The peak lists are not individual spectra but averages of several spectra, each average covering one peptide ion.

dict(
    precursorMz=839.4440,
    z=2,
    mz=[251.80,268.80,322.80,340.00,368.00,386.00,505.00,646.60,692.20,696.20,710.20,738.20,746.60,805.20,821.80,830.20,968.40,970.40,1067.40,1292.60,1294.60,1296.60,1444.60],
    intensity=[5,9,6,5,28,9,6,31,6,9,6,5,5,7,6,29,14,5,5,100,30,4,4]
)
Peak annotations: 505.00 y5, 805.20 y8 +NSV, 968.40 y9 +Y, 1067.40 y10 +V, 1292.60 y12 +PQ, 646.60 y12++, 696.20 y13++ +V, 746.60 y14++ +T, 386.00 b4, 710.20 b7 +PQV, 1444.60 b14, 268.80 b3-H2O, 368.00 b4-H2O, 692.20 b7-H2O, 970.40 b9-NH3, 830.20 precursor-H2O++
Proposed sequence: GQTVPQVYNSVSALSK (99%)
Elemental formula: C73H120N20O25 | Monoisotopic mass: 1676.8733 Da | Share of listed intensity explained: 82% | Bonds covered: 8 of 15

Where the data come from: The sample was obtained from Danio rerio. Fragmentation was done with CID. Fragments were measured at unit resolution, so match them within 0.5 m/z.